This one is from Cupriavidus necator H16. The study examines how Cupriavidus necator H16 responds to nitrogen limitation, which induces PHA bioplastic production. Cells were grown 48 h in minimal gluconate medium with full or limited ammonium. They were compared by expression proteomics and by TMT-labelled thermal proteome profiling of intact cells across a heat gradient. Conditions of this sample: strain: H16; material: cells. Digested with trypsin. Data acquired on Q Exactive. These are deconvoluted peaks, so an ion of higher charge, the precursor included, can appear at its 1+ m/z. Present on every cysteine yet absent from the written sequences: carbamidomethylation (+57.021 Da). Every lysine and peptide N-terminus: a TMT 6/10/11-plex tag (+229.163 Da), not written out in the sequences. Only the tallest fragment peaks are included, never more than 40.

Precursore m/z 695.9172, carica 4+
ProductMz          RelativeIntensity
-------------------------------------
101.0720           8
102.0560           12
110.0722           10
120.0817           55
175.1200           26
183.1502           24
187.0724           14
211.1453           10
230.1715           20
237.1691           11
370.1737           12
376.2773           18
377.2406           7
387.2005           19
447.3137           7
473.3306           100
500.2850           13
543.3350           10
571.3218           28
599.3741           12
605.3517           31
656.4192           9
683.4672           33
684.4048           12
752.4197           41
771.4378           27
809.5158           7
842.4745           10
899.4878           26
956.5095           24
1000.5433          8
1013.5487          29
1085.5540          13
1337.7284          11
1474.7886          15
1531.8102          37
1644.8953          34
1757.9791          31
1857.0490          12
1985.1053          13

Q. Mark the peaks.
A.
Q immonium: 101.0720
E immonium: 102.0560
H immonium: 110.0722
int LP-CO: 183.1502
int LP: 211.1453
tag ion: 230.1715
y2++: 237.1691
y1: 376.2773
y2: 473.3306
b3: 543.3350
b4: 656.4192
y4: 683.4672
b7: 1013.5487
b10: 1337.7284
b11: 1474.7886
b12: 1531.8102
b13: 1644.8953
b14: 1757.9791
b15: 1857.0490
b16: 1985.1053

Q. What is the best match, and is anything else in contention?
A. IEALNQDPNIHGILVQLPLPK
Reliability: almost certain, 99%

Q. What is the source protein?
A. Bifunctional protein FolD (folD, Q0KBW5), residues 82 to 102.